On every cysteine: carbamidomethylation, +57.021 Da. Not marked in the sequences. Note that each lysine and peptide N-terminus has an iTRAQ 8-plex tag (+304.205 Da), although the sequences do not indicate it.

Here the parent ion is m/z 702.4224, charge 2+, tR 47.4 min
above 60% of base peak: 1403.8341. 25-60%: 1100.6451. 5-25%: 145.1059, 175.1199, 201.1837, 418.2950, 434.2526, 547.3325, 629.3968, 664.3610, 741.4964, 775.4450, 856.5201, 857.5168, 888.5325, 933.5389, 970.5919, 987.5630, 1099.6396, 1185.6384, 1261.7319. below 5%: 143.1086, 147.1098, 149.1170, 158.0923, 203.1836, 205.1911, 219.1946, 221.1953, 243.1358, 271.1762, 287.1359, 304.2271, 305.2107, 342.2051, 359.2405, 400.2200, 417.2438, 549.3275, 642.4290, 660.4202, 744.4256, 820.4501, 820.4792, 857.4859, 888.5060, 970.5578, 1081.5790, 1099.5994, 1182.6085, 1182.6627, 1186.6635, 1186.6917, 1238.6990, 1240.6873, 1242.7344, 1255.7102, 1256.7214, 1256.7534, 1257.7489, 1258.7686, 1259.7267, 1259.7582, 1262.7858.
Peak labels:
175.1199  y1
417.2438  y3
629.3968  y5
744.4256  y6
857.5168  y7
970.5919  y8
434.2526  b1
547.3325  b2
660.4202  b3
775.4450  b4
888.5325  b5
158.0923  y1-NH3
287.1359  y2-NH3
400.2200  y3-NH3
1403.8341  p
305.2107  whole tag
Plausible peptides:
#1 EIIDLVLER (prob. 0.99)
PTMs: only the fixed ones
Molecular formula: C56[13C]7H110N15[15N]O19
Calculated mass: 1402.8338 Da
Error: -2.6 ppm
Backbone bonds with an ion: 7 of 8
Protein match: Tubulin alpha chain (TUBA5, A0ABI7XHG5)
Protein positions: 179-187
Observed mass: 1402.830 Da
Stretches of unproven order: L7-E8

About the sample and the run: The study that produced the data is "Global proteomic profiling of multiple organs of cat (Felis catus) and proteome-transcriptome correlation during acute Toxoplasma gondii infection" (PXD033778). organism=Felis catus. Proteins were proteolysed with trypsin. The measurements were made on TripleTOF 5600.